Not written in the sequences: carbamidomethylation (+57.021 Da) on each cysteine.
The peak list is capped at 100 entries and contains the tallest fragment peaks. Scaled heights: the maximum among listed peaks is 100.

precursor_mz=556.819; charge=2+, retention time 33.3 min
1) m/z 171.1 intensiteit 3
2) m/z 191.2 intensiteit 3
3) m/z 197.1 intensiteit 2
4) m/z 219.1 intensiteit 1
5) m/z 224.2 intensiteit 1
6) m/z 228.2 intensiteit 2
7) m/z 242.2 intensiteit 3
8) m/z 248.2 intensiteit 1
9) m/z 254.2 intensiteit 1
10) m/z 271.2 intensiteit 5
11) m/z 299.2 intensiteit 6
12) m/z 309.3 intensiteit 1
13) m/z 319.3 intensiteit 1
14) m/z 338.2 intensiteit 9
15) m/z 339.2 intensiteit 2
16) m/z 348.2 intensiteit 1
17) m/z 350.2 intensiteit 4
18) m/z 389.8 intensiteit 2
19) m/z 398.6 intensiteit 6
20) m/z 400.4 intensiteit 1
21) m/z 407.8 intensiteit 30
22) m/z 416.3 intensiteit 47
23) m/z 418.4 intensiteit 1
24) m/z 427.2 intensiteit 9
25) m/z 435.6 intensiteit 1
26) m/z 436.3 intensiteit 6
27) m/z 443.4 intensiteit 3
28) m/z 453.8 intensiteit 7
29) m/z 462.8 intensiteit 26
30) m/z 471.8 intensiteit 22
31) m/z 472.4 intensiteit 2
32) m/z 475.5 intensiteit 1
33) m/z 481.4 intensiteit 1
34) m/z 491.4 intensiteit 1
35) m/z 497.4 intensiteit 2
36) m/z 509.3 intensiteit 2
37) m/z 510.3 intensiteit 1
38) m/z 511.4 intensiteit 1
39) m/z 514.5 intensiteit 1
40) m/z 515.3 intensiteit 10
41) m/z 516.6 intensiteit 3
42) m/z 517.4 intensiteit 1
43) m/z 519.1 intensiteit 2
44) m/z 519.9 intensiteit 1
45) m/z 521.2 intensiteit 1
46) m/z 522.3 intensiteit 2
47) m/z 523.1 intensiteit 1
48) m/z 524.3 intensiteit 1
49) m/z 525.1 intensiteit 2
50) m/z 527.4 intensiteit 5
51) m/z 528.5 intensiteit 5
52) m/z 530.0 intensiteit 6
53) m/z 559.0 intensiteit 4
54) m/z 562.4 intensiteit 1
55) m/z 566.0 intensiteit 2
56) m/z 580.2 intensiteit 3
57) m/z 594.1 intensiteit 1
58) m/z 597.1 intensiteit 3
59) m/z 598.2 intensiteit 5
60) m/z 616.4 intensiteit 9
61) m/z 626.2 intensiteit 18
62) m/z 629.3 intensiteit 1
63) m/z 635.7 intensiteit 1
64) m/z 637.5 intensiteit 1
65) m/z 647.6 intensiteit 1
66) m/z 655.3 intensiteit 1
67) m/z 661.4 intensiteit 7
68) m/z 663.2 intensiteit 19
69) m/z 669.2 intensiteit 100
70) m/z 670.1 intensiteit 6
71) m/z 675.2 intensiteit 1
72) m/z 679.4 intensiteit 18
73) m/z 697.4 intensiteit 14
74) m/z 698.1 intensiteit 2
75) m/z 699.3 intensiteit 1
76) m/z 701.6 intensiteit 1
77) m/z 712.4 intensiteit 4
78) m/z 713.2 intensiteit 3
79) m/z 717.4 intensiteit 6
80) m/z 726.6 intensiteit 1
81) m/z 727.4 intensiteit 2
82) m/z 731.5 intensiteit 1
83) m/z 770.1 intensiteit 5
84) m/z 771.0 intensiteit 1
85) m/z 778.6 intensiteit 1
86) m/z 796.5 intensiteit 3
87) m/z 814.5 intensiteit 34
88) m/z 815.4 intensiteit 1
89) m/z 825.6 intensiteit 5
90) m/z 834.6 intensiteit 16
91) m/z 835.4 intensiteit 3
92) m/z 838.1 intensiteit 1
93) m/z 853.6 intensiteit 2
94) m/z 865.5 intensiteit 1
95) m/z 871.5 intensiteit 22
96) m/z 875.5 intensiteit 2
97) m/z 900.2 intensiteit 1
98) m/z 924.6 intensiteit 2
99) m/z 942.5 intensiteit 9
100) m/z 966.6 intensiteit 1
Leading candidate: GLAGPTTVPATK
How sure: 0.99
Molecular formula: C49H85N13O16; Calculated monoisotopic mass: 1111.6237 Da; Matched intensity: 49%; Precursor neutral mass: 1111.623 Da; Stretches of unproven order: P9-K12
Peak annotations: y4 416.3, y5 515.3, y6 616.4, y7 717.4, y8 814.5, y8 2+ 407.8, y9 871.5, y9 2+ 436.3, y10 942.5, y10 2+ 471.8, y11 2+ 528.5, b2 171.1, b3 242.2, b4 299.2, b7 598.2, b8 697.4, y8-H2O 796.5, y9-H2O 853.6, y9-H2O 2+ 427.2, y10-H2O 2+ 462.8, b7-H2O 580.2, b8-H2O 679.4, a4 271.2, y8 iso1 815.4

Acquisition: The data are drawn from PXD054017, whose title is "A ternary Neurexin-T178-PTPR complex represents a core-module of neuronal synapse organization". The study's record names Mus musculus and Rattus norvegicus. Proteins were digested with trypsin. Ion dissociation was performed by CID. Fragment tolerance: 0.5 m/z.